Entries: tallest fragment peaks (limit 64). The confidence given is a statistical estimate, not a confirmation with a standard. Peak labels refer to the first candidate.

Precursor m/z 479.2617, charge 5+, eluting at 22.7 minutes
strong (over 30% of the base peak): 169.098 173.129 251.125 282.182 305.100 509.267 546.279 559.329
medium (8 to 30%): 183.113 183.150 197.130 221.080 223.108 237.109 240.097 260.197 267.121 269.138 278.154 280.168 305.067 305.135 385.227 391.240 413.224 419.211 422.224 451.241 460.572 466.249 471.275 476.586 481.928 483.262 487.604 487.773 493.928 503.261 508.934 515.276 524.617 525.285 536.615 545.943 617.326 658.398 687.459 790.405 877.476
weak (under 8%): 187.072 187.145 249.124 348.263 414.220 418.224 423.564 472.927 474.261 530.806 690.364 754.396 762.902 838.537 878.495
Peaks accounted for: 278.154 = y2 | 391.240 = y3 | 559.329 = y5 | 280.168 = y5(2+) | 658.398 = y6 | 471.275 = b7(2+) | 690.364 = b10(2+) | 460.572 = b10(3+) | 754.396 = b11(2+) | 503.261 = b11(3+) | 545.943 = b12(3+) | 617.326 = b9-H2O(2+) | 282.182 = internal PAL | 413.224 = internal PALM | 546.279 = b12(3+) M+1
Leading candidate: FRPRLRDM(+15.99)YQQQVVPALMK
Chance of being right: 90%
Modifications: oxidation on M8 | Elemental formula: C106H174N32O27S2 | Theoretical neutral mass: 2391.2668 Da | Bond coverage: 8 of 18 | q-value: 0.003 | Source protein: Large ribosomal subunit protein uL5 (rplE, A0A0K2G9J7) | Location: 36-54 | Protein's organism: Nitrospira moscoviensis | Measured neutral mass: 2391.272 Da

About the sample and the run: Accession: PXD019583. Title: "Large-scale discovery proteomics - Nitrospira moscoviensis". The biological material was derived from Nitrospira moscoviensis. Sample details: strain: M-1; genome: NZ_CP011801.1; material: cells; medium: NOB mineral salts medium with nitrite; setting: membrane bioreactor, steady state; extract: membrane protein fraction (DDM solubilised). Proteolysis: trypsin. The mass spectrometer was Q Exactive.